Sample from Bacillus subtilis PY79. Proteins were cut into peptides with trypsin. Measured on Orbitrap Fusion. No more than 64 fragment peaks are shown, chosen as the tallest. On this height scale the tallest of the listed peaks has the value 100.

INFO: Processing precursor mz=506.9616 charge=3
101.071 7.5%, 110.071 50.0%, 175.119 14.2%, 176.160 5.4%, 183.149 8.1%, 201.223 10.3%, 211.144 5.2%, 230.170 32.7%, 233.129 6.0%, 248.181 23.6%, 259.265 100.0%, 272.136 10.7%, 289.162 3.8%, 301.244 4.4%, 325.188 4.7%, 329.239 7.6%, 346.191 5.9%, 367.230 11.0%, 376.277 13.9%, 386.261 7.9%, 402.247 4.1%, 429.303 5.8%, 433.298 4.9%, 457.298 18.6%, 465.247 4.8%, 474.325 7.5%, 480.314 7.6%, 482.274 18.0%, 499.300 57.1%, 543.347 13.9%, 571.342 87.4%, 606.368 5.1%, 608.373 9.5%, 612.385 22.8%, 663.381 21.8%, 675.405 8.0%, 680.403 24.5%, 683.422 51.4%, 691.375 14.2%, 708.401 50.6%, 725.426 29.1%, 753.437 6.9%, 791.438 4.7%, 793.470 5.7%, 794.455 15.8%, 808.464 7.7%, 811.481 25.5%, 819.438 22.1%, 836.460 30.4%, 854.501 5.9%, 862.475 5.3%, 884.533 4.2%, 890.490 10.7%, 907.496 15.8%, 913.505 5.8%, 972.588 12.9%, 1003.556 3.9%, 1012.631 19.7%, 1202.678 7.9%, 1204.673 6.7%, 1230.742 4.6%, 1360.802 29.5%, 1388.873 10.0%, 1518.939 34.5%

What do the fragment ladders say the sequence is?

The neutral mass is 1517.863 Da for the 3+ precursor at m/z 506.9616.

y-ion ladder, read starting at the C-terminus, from H2O plus a proton (19.018):
y1 175.119: +156.101 = R
y2 289.162: +114.043 = N
y3 402.247: +113.085 = L/I
y4 499.300: +97.053 = P
y5 612.385: +113.085 = L/I
y6 683.422: +71.037 = A
y7 811.481: +128.059 = Q
From the final y ion to the whole peptide (MH+): 707.39 = a stretch of undetermined residues

The b-ion series, read from the N-terminus, with a start of 1.007 (one proton):
b1 329.239: +328.232 = V with the terminal +229.16
b2 386.261: +57.022 = G
b3 457.298: +71.037 = A
b4 571.342: +114.044 = N
b5 708.401: +137.059 = H
b6 836.460: +128.059 = Q
b7 907.496: +71.036 = A

[TMT6plex]-VGANHQALPINR, calculated mass 1517.863 Da, is the peptide that was matched. Telling L from I takes more than these masses.

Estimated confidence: confident, 99%
Identified fragments: imm(Q) at 101.071; imm(H) at 110.071; y1 at 175.119; int(LP-CO) at 183.149; int(LP) at 211.144; intact tag at 230.170; y2-NH3 at 272.136; y2 at 289.162; a1 at 301.244; int(PIN) at 325.188; b1 at 329.239; b5-NH3²⁺ at 346.191; b2 at 386.261; y3 at 402.247; a3 at 429.303; b3 at 457.298; y4-NH3 at 482.274; y4 at 499.300; a4 at 543.347; b4 at 571.342; y5 at 612.385; a5 at 680.403; y6 at 683.422; b5-NH3 at 691.375; b5 at 708.401; y7-NH3 at 794.455; a6 at 808.464; y7 at 811.481; b6-NH3 at 819.438; b6 at 836.460; b7 at 907.496; b8-NH3 at 1003.556